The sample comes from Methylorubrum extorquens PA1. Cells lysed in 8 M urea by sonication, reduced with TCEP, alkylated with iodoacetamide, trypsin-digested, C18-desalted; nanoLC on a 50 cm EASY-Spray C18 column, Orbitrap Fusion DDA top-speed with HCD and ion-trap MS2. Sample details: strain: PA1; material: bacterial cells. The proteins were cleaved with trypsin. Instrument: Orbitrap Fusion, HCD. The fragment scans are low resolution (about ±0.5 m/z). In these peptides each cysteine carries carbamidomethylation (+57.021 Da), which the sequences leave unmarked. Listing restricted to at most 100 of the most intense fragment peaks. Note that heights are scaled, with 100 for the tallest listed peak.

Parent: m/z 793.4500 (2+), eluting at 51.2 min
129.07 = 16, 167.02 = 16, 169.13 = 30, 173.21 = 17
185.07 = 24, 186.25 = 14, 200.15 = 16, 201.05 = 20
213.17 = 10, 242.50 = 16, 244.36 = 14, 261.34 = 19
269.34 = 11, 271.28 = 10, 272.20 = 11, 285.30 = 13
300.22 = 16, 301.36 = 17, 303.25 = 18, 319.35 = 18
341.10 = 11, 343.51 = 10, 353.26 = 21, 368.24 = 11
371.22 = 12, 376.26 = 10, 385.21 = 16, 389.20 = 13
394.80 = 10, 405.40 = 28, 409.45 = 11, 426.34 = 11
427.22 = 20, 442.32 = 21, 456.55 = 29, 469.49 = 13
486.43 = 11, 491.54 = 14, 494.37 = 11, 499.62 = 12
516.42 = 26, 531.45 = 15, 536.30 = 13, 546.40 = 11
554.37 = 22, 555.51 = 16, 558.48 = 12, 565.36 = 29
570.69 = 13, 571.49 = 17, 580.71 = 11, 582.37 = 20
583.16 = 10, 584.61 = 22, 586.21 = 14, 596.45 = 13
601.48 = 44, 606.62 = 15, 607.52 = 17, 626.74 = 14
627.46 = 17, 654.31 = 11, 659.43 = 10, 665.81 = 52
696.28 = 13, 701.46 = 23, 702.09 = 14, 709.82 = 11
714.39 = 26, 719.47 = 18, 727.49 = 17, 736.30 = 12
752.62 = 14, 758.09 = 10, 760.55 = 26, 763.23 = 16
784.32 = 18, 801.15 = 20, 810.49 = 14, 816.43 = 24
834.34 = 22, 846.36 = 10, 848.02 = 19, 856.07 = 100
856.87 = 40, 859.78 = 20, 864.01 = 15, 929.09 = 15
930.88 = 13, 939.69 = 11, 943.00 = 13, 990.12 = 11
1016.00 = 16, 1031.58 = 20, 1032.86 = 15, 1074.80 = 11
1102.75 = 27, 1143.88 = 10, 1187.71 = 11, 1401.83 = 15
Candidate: AIAEVATAVTKGDLAR
Certainty: near certain, 99%
Modifications: none
Calculated mass: 1584.8835 Da
Precursor error: +1.2 ppm
Explained intensity: 18%
Backbone bonds with an ion: 10 of 15
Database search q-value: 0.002
Ions assigned:
m/z 185.07: b2
m/z 385.21: b4
m/z 516.42: y10 2+
m/z 531.45: y5
m/z 601.48: y12 2+
m/z 659.43: y6
m/z 665.81: y13 2+
m/z 727.49: b8
m/z 758.09: y15 2+
m/z 760.55: y7
m/z 859.78: y8
m/z 1031.58: y10
m/z 1102.75: y11
m/z 1401.83: y14